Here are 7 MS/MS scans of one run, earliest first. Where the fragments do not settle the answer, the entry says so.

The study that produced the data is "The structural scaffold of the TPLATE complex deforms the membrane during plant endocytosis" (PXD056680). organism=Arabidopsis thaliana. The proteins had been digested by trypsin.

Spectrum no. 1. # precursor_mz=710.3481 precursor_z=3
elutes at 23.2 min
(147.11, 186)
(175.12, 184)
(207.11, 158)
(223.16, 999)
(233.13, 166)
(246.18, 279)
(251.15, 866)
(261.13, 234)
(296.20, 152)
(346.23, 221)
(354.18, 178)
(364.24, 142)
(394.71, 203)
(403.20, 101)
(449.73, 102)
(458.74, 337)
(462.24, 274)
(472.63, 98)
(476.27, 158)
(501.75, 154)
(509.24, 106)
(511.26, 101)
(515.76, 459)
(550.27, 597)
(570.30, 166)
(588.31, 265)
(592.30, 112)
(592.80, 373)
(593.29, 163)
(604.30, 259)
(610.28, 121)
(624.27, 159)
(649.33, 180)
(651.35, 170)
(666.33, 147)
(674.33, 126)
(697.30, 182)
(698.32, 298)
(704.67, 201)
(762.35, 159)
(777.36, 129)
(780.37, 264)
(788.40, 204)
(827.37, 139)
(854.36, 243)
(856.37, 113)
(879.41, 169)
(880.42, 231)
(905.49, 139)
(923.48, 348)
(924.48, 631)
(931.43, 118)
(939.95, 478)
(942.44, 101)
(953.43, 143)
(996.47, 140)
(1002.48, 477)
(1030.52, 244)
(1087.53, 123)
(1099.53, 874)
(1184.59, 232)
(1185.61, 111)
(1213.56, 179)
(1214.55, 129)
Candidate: HILATN[+0.9840]HQNPPQADDTEVK
Assignment confidence: 0.95
Annotation:
(147.11, 186) <y1>
(175.12, 184) <?>
(207.11, 158) <?>
(223.16, 999) <a2>
(233.13, 166) <?>
(246.18, 279) <y2>
(251.15, 866) <b2>
(261.13, 234) <?>
(296.20, 152) <?>
(346.23, 221) <b3-H2O>
(354.18, 178) <?>
(364.24, 142) <b3>
(394.71, 203) <b7++>
(403.20, 101) <?>
(449.73, 102) <b8-H2O++>
(458.74, 337) <b8++>
(462.24, 274) <?>
(472.63, 98) <?>
(476.27, 158) <y4>
(501.75, 154) <y9++>
(509.24, 106) <?>
(511.26, 101) <?>
(515.76, 459) <b9++>
(550.27, 597) <y10++>
(570.30, 166) <?>
(588.31, 265) <?>
(592.30, 112) <?>
(592.80, 373) <?>
(593.29, 163) <?>
(604.30, 259) <b11-NH3++>
(610.28, 121) <?>
(624.27, 159) <?>
(649.33, 180) <?>
(651.35, 170) <b6>
(666.33, 147) <?>
(674.33, 126) <?>
(697.30, 182) <?>
(698.32, 298) <?>
(704.67, 201) <prec-NH3+++>
(762.35, 159) <?>
(777.36, 129) <y7>
(780.37, 264) <?>
(788.40, 204) <b7>
(827.37, 139) <b15++>
(854.36, 243) <?>
(856.37, 113) <?>
(879.41, 169) <?>
(880.42, 231) <?>
(905.49, 139) <?>
(923.48, 348) <?>
(924.48, 631) <?>
(931.43, 118) <y17-NH3++>
(939.95, 478) <y17++>
(942.44, 101) <b17++>
(953.43, 143) <?>
(996.47, 140) <y18++>
(1002.48, 477) <y9>
(1030.52, 244) <b9>
(1087.53, 123) <?>
(1099.53, 874) <y10>
(1184.59, 232) <?>
(1185.61, 111) <?>
(1213.56, 179) <y11>
(1214.55, 129) <?>

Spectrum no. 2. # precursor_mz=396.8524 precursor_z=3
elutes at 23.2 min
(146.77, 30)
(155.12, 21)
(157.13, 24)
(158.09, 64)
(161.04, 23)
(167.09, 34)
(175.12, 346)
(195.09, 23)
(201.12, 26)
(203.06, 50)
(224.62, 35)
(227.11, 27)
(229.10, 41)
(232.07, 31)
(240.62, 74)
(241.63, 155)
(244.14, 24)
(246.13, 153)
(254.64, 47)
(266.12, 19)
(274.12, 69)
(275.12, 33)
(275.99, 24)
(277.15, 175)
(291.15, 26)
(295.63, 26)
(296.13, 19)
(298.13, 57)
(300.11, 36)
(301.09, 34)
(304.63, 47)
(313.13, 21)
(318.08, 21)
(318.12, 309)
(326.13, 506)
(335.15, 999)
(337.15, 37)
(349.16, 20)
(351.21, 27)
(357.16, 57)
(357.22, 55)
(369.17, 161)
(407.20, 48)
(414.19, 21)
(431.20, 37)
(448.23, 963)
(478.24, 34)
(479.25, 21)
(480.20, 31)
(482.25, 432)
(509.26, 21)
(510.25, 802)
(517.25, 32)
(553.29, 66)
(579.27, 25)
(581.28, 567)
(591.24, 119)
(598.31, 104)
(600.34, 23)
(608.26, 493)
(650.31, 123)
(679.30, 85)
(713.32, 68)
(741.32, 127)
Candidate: [+57.0215]-MHALAC[+57.0215]IC[+57.0215]R
Assignment confidence: 0.50
Runners-up: MH[+57.0215]ALAC[+57.0215]IC[+57.0215]R [0.25]
Too few site-determining ions to place the modification firmly.
Annotation (top candidate):
(146.77, 30) <?>
(155.12, 21) <?>
(157.13, 24) <?>
(158.09, 64) <y1-NH3>
(161.04, 23) <?>
(167.09, 34) <?>
(175.12, 346) <y1>
(195.09, 23) <?>
(201.12, 26) <?>
(203.06, 50) <?>
(224.62, 35) <y3++>
(227.11, 27) <?>
(229.10, 41) <?>
(232.07, 31) <int. AC[+57.0215]>
(240.62, 74) <?>
(241.63, 155) <?>
(244.14, 24) <?>
(246.13, 153) <int. C[+57.0215]I-CO>
(254.64, 47) <?>
(266.12, 19) <?>
(274.12, 69) <int. C[+57.0215]I>
(275.12, 33) <?>
(275.99, 24) <?>
(277.15, 175) <?>
(291.15, 26) <b5++>
(295.63, 26) <?>
(296.13, 19) <?>
(298.13, 57) <a2>
(300.11, 36) <?>
(301.09, 34) <?>
(304.63, 47) <y4++>
(313.13, 21) <?>
(318.08, 21) <?>
(318.12, 309) <y2-NH3>
(326.13, 506) <b2>
(335.15, 999) <y2>
(337.15, 37) <?>
(349.16, 20) <?>
(351.21, 27) <?>
(357.16, 57) <?>
(357.22, 55) <?>
(369.17, 161) <a3>
(407.20, 48) <?>
(414.19, 21) <?>
(431.20, 37) <y3-NH3>
(448.23, 963) <y3>
(478.24, 34) <?>
(479.25, 21) <?>
(480.20, 31) <?>
(482.25, 432) <a4>
(509.26, 21) <?>
(510.25, 802) <b4>
(517.25, 32) <?>
(553.29, 66) <a5>
(579.27, 25) <?>
(581.28, 567) <b5>
(591.24, 119) <y4-NH3>
(598.31, 104) <?>
(600.34, 23) <?>
(608.26, 493) <y4>
(650.31, 123) <?>
(679.30, 85) <y5>
(713.32, 68) <a6>
(741.32, 127) <b6>

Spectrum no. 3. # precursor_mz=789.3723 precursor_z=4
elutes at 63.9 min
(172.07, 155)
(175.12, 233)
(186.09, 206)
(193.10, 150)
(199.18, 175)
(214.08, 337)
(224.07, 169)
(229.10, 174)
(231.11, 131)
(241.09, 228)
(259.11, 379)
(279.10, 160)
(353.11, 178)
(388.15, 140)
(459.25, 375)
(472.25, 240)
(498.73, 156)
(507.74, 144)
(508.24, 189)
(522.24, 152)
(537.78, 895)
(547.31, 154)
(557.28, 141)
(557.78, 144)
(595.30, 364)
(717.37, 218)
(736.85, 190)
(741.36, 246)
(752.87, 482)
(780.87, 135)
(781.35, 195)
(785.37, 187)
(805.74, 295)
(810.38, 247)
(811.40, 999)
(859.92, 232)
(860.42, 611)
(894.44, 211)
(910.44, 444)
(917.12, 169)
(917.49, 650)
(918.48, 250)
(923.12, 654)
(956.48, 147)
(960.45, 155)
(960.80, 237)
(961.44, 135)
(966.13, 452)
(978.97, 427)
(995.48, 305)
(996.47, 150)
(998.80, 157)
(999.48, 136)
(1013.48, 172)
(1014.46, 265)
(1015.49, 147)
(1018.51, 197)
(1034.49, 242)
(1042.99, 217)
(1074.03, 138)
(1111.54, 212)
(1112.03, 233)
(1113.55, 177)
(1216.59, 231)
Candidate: [+57.0215]-NSESTFPLHQHTVDSLDDERPSIETSR
Assignment confidence: 0.75
Annotation:
(172.07, 155) <b1>
(175.12, 233) <y1>
(186.09, 206) <?>
(193.10, 150) <?>
(199.18, 175) <?>
(214.08, 337) <?>
(224.07, 169) <?>
(229.10, 174) <?>
(231.11, 131) <a2>
(241.09, 228) <b2-H2O>
(259.11, 379) <b2>
(279.10, 160) <?>
(353.11, 178) <?>
(388.15, 140) <b3>
(459.25, 375) <?>
(472.25, 240) <?>
(498.73, 156) <?>
(507.74, 144) <?>
(508.24, 189) <?>
(522.24, 152) <?>
(537.78, 895) <y9++>
(547.31, 154) <?>
(557.28, 141) <?>
(557.78, 144) <?>
(595.30, 364) <y10++>
(717.37, 218) <?>
(736.85, 190) <?>
(741.36, 246) <y19+++>
(752.87, 482) <y13++>
(780.87, 135) <?>
(781.35, 195) <?>
(785.37, 187) <?>
(805.74, 295) <?>
(810.38, 247) <y14++>
(811.40, 999) <y21+++>
(859.92, 232) <y15++>
(860.42, 611) <y22+++>
(894.44, 211) <?>
(910.44, 444) <y16++>
(917.12, 169) <?>
(917.49, 650) <?>
(918.48, 250) <?>
(923.12, 654) <y24+++>
(956.48, 147) <?>
(960.45, 155) <?>
(960.80, 237) <?>
(961.44, 135) <?>
(966.13, 452) <y25+++>
(978.97, 427) <y17++>
(995.48, 305) <?>
(996.47, 150) <?>
(998.80, 157) <?>
(999.48, 136) <?>
(1013.48, 172) <?>
(1014.46, 265) <?>
(1015.49, 147) <?>
(1018.51, 197) <?>
(1034.49, 242) <y18-NH3++>
(1042.99, 217) <y18++>
(1074.03, 138) <?>
(1111.54, 212) <y19++>
(1112.03, 233) <?>
(1113.55, 177) <?>
(1216.59, 231) <y21++>

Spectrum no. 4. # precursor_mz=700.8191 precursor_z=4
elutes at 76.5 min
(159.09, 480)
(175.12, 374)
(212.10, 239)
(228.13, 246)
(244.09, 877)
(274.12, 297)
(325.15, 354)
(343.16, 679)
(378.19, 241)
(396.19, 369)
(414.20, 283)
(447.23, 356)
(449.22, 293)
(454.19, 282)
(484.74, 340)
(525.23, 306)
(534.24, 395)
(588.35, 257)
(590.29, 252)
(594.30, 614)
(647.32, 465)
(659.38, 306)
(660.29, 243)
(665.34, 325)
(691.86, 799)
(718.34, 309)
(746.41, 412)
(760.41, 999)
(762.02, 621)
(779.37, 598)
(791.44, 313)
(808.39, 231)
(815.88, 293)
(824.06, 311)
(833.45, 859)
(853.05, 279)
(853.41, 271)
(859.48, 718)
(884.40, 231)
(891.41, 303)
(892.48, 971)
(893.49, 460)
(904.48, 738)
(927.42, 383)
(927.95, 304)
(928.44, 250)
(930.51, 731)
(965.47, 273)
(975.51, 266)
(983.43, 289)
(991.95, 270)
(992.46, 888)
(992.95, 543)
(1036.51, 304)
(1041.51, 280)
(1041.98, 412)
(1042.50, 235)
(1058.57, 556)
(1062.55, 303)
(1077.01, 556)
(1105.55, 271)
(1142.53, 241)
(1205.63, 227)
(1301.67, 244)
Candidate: GADSWMAVESH[+57.0215]AAEHQASVNAFSNAR
Assignment confidence: 0.30
Runners-up: GADSWMAVESHAAEH[+57.0215]QASVNAFSNAR [0.30]; GADSWMAVESHAAE[+57.0215]HQASVNAFSNAR [0.05]
Too few site-determining ions to place the modification firmly.
Annotation (top candidate):
(159.09, 480) <W immonium>
(175.12, 374) <y1>
(212.10, 239) <?>
(228.13, 246) <?>
(244.09, 877) <b3>
(274.12, 297) <?>
(325.15, 354) <?>
(343.16, 679) <?>
(378.19, 241) <?>
(396.19, 369) <?>
(414.20, 283) <?>
(447.23, 356) <y4>
(449.22, 293) <?>
(454.19, 282) <?>
(484.74, 340) <?>
(525.23, 306) <?>
(534.24, 395) <?>
(588.35, 257) <?>
(590.29, 252) <?>
(594.30, 614) <y5>
(647.32, 465) <y6-H2O>
(659.38, 306) <?>
(660.29, 243) <?>
(665.34, 325) <y6>
(691.86, 799) <?>
(718.34, 309) <y20+++>
(746.41, 412) <?>
(760.41, 999) <?>
(762.02, 621) <y21+++>
(779.37, 598) <y7>
(791.44, 313) <?>
(808.39, 231) <?>
(815.88, 293) <?>
(824.06, 311) <y22+++>
(833.45, 859) <?>
(853.05, 279) <y23+++>
(853.41, 271) <?>
(859.48, 718) <?>
(884.40, 231) <?>
(891.41, 303) <y24+++>
(892.48, 971) <?>
(893.49, 460) <?>
(904.48, 738) <?>
(927.42, 383) <y17++>
(927.95, 304) <?>
(928.44, 250) <?>
(930.51, 731) <?>
(965.47, 273) <y9>
(975.51, 266) <?>
(983.43, 289) <y18-NH3++>
(991.95, 270) <y18++>
(992.46, 888) <?>
(992.95, 543) <?>
(1036.51, 304) <y10>
(1041.51, 280) <?>
(1041.98, 412) <?>
(1042.50, 235) <?>
(1058.57, 556) <?>
(1062.55, 303) <?>
(1077.01, 556) <y20++>
(1105.55, 271) <?>
(1142.53, 241) <y21++>
(1205.63, 227) <?>
(1301.67, 244) <?>

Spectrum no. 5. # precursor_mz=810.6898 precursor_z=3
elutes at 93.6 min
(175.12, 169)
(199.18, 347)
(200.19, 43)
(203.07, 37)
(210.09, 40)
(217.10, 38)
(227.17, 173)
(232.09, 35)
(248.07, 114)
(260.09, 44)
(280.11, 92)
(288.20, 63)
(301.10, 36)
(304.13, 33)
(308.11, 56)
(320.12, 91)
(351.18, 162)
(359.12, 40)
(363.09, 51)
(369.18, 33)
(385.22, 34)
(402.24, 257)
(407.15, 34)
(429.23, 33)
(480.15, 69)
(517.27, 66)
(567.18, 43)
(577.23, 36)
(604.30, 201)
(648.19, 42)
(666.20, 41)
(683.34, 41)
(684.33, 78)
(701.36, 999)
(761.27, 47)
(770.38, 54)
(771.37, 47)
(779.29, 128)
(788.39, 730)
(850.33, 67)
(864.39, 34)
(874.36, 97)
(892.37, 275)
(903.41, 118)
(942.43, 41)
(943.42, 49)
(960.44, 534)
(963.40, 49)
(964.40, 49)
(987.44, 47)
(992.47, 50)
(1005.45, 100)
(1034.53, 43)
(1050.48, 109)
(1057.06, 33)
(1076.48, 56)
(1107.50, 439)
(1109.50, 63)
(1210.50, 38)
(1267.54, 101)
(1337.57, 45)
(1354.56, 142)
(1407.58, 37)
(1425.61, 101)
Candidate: LISDC[+57.0215]SSEIASC[+57.0215]FD[+57.0215]SPSDNLR
Assignment confidence: 0.75
Annotation:
(175.12, 169) <y1>
(199.18, 347) <a2>
(200.19, 43) <?>
(203.07, 37) <int. SD>
(210.09, 40) <?>
(217.10, 38) <?>
(227.17, 173) <b2>
(232.09, 35) <int. D[+57.0215]S-CO>
(248.07, 114) <int. C[+57.0215]S>
(260.09, 44) <int. D[+57.0215]S>
(280.11, 92) <int. C[+57.0215]F-CO>
(288.20, 63) <y2>
(301.10, 36) <?>
(304.13, 33) <?>
(308.11, 56) <int. C[+57.0215]F>
(320.12, 91) <int. FD[+57.0215]>
(351.18, 162) <y6++>
(359.12, 40) <?>
(363.09, 51) <int. SDC[+57.0215]>
(369.18, 33) <?>
(385.22, 34) <y3-NH3>
(402.24, 257) <y3>
(407.15, 34) <int. FD[+57.0215]S>
(429.23, 33) <b4>
(480.15, 69) <int. C[+57.0215]FD[+57.0215]>
(517.27, 66) <y4>
(567.18, 43) <int. SC[+57.0215]FD[+57.0215]>
(577.23, 36) <?>
(604.30, 201) <y5>
(648.19, 42) <?>
(666.20, 41) <?>
(683.34, 41) <y6-H2O>
(684.33, 78) <y6-NH3>
(701.36, 999) <y6>
(761.27, 47) <?>
(770.38, 54) <y7-H2O>
(771.37, 47) <?>
(779.29, 128) <?>
(788.39, 730) <y7>
(850.33, 67) <?>
(864.39, 34) <?>
(874.36, 97) <b8-H2O>
(892.37, 275) <b8>
(903.41, 118) <?>
(942.43, 41) <y8-H2O>
(943.42, 49) <?>
(960.44, 534) <y8>
(963.40, 49) <?>
(964.40, 49) <?>
(987.44, 47) <b9-H2O>
(992.47, 50) <?>
(1005.45, 100) <b9>
(1034.53, 43) <?>
(1050.48, 109) <?>
(1057.06, 33) <?>
(1076.48, 56) <b10>
(1107.50, 439) <y9>
(1109.50, 63) <?>
(1210.50, 38) <?>
(1267.54, 101) <y10>
(1337.57, 45) <?>
(1354.56, 142) <y11>
(1407.58, 37) <y12-H2O>
(1425.61, 101) <y12>

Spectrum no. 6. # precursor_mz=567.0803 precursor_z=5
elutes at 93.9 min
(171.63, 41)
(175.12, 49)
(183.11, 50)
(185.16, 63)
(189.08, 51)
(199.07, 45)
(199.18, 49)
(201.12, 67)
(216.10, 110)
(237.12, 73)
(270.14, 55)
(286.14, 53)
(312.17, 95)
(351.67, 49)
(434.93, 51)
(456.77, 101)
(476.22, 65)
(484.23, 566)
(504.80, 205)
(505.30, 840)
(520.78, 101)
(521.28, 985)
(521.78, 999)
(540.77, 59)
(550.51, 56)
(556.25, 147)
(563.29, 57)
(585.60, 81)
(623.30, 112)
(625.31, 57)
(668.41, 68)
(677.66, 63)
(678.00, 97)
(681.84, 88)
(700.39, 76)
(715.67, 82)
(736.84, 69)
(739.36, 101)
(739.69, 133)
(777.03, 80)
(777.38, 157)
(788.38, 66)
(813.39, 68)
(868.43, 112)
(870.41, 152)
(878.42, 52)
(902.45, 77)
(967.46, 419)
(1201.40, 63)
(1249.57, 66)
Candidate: TNSTVLANYIEDHH[+57.0215]VLPGSGIDEHR
Assignment confidence: 0.30
Runners-up: TNSTVLANYIEDH[+57.0215]HVLPGSGIDEHR [0.30]; TNSTVLANYIE[+57.0215]DHHVLPGSGIDEHR [0.05]
Too few site-determining ions to place the modification firmly.
Annotation (top candidate):
(171.63, 41) <?>
(175.12, 49) <y1>
(183.11, 50) <?>
(185.16, 63) <?>
(189.08, 51) <?>
(199.07, 45) <b2-NH3>
(199.18, 49) <?>
(201.12, 67) <?>
(216.10, 110) <b2>
(237.12, 73) <?>
(270.14, 55) <?>
(286.14, 53) <int. GID>
(312.17, 95) <y2>
(351.67, 49) <?>
(434.93, 51) <?>
(456.77, 101) <?>
(476.22, 65) <?>
(484.23, 566) <y9++>
(504.80, 205) <?>
(505.30, 840) <?>
(520.78, 101) <?>
(521.28, 985) <?>
(521.78, 999) <?>
(540.77, 59) <y10++>
(550.51, 56) <?>
(556.25, 147) <y4>
(563.29, 57) <?>
(585.60, 81) <y15+++>
(623.30, 112) <y16+++>
(625.31, 57) <?>
(668.41, 68) <?>
(677.66, 63) <y17+++>
(678.00, 97) <y17+++ isotope>
(681.84, 88) <?>
(700.39, 76) <?>
(715.67, 82) <y18+++>
(736.84, 69) <?>
(739.36, 101) <?>
(739.69, 133) <?>
(777.03, 80) <?>
(777.38, 157) <?>
(788.38, 66) <?>
(813.39, 68) <y7>
(868.43, 112) <?>
(870.41, 152) <y8>
(878.42, 52) <?>
(902.45, 77) <?>
(967.46, 419) <y9>
(1201.40, 63) <?>
(1249.57, 66) <?>

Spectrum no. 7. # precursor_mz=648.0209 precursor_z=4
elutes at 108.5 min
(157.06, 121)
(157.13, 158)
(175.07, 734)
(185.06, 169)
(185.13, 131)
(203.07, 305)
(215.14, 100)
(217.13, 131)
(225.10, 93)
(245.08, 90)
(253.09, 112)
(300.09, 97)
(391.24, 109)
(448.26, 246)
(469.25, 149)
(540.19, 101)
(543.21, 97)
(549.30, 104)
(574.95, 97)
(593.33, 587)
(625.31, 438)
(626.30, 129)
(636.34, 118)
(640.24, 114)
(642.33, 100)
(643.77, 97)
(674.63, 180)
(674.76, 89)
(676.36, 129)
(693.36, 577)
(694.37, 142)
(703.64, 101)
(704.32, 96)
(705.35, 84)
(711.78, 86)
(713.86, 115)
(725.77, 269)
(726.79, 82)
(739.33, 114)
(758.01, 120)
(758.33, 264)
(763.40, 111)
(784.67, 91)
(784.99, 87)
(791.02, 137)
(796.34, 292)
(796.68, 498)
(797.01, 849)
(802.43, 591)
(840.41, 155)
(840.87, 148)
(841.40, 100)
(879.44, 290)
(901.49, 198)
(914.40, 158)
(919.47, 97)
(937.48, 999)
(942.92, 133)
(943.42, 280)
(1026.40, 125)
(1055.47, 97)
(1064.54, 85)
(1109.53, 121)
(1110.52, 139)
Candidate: DSDYSHGFGFDDH[+57.0215]DPFGSTGPFK
Assignment confidence: 0.45
Runners-up: DSDYSHGFGFDDHD[+57.0215]PFGSTGPFK [0.30]; DSDYSHGFGFD[+57.0215]DHDPFGSTGPFK [0.05]; DSDYSHGFGFDD[+57.0215]HDPFGSTGPFK [0.05]
Too few site-determining ions to place the modification firmly.
Annotation (top candidate):
(157.06, 121) <?>
(157.13, 158) <?>
(175.07, 734) <a2>
(185.06, 169) <b2-H2O>
(185.13, 131) <?>
(203.07, 305) <b2>
(215.14, 100) <?>
(217.13, 131) <?>
(225.10, 93) <?>
(245.08, 90) <?>
(253.09, 112) <?>
(300.09, 97) <b3-H2O>
(391.24, 109) <y3>
(448.26, 246) <y4>
(469.25, 149) <y9++>
(540.19, 101) <?>
(543.21, 97) <?>
(549.30, 104) <y5>
(574.95, 97) <?>
(593.33, 587) <?>
(625.31, 438) <?>
(626.30, 129) <?>
(636.34, 118) <y6>
(640.24, 114) <?>
(642.33, 100) <?>
(643.77, 97) <prec-NH3++++>
(674.63, 180) <y18+++>
(674.76, 89) <?>
(676.36, 129) <?>
(693.36, 577) <y7>
(694.37, 142) <?>
(703.64, 101) <y19+++>
(704.32, 96) <?>
(705.35, 84) <?>
(711.78, 86) <?>
(713.86, 115) <?>
(725.77, 269) <?>
(726.79, 82) <?>
(739.33, 114) <?>
(758.01, 120) <y20+++>
(758.33, 264) <?>
(763.40, 111) <?>
(784.67, 91) <?>
(784.99, 87) <?>
(791.02, 137) <?>
(796.34, 292) <y21+++>
(796.68, 498) <y21+++ isotope>
(797.01, 849) <y21+++ 2nd isotope>
(802.43, 591) <?>
(840.41, 155) <y8>
(840.87, 148) <y15++>
(841.40, 100) <?>
(879.44, 290) <?>
(901.49, 198) <?>
(914.40, 158) <y16++>
(919.47, 97) <y9-H2O>
(937.48, 999) <y9>
(942.92, 133) <y17++>
(943.42, 280) <y17++ isotope>
(1026.40, 125) <?>
(1055.47, 97) <?>
(1064.54, 85) <?>
(1109.53, 121) <?>
(1110.52, 139) <?>